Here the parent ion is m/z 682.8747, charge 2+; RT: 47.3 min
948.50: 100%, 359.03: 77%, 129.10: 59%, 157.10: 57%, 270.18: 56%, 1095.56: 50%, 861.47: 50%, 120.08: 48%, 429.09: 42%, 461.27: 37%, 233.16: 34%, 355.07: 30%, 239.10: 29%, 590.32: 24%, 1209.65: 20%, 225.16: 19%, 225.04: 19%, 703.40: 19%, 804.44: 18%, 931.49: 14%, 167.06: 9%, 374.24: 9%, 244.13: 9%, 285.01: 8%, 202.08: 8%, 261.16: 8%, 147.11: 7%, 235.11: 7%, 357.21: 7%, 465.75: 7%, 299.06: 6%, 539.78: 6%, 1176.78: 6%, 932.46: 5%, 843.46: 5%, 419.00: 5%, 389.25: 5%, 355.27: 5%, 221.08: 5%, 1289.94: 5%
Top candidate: GVLFSGTIESNLK
Estimated probability: 0.99
Calculated mass: 1363.7347 Da; Bond coverage: 10 of 12; Protein: ABC-type transport system, multidrug-family ATP-binding/permease (CD630_22110, Q186A1); Species: Clostridioides difficile
Assigned peaks: 948.50 -> y9, 129.10 -> a2, 157.10 -> b2, 270.18 -> b3, 1095.56 -> y10, 861.47 -> y8, 120.08 -> imm(F), 461.27 -> y4, 233.16 -> LF-28 internal, 590.32 -> y5, 703.40 -> y6, 804.44 -> y7, 931.49 -> y9-17, 374.24 -> y3, 202.08 -> SN internal, 261.16 -> LF internal, 147.11 -> y1, 235.11 -> FS internal, 357.21 -> y3-17, 465.75 -> y9-18^2, 539.78 -> y10-17^2, 843.46 -> y8-18

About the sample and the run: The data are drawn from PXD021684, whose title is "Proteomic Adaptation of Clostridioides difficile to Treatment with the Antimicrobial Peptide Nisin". Sample: Clostridioides difficile 630. The study follows the proteome of Clostridioides difficile 630Δerm adapting to a sublethal dose of the antimicrobial peptide nisin. Cultures in three biological replicates were sampled before treatment and 90 and 180 min after nisin addition. Cytosolic and membrane-enriched fractions were analysed separately by gel-based LC-MS/MS. Sample conditions: strain: 630Δerm; genotype: wild type; material: cells; medium: brain heart infusion; treatment: none (control, before nisin); time: 0 min; extract: membrane fraction; method: Q Exactive, top10 DDA. The proteins were cleaved with trypsin. Dissociation method: HCD.